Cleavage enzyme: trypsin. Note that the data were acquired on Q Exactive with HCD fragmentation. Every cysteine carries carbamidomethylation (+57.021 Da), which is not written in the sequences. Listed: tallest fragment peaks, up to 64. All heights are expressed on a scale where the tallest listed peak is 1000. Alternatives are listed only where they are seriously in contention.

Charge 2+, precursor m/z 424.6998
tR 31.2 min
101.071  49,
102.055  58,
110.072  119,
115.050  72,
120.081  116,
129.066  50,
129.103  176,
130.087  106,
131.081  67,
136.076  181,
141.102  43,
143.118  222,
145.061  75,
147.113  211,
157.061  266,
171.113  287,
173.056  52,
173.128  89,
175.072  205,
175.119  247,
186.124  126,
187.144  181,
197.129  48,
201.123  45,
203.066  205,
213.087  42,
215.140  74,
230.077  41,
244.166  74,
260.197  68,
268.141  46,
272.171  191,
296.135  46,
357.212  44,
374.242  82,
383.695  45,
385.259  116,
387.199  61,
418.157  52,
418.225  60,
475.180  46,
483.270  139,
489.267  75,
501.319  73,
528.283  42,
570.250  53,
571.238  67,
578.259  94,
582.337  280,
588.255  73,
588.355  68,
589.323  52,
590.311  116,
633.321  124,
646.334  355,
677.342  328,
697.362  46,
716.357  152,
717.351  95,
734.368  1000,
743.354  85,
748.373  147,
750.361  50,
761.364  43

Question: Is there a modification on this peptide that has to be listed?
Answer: Yes, it is modified: oxidation on M5.

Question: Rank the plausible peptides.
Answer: SDGGM(+15.99)LPR
Est. probability: 0.99

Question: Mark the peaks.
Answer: [(646.334, "y6"), (582.337, "y6-CH4SO"), (175.119, "y1"), (175.072, "a2"), (203.066, "b2"), (272.171, "y2"), (385.259, "y3"), (743.354, "y7-H2O"), (697.362, "y7-CH4SO"), (761.364, "y7")]

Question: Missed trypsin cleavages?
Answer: Missed sites: 0.

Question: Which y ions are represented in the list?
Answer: y1, y2, y3, y6 and y7.

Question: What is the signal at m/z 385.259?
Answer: m/z 385.259 is identified as y3, representing the last 3 residues (LPR), charge 1+.

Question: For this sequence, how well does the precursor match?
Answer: Calculation gives m/z 424.7002, hence an error of -0.9 ppm.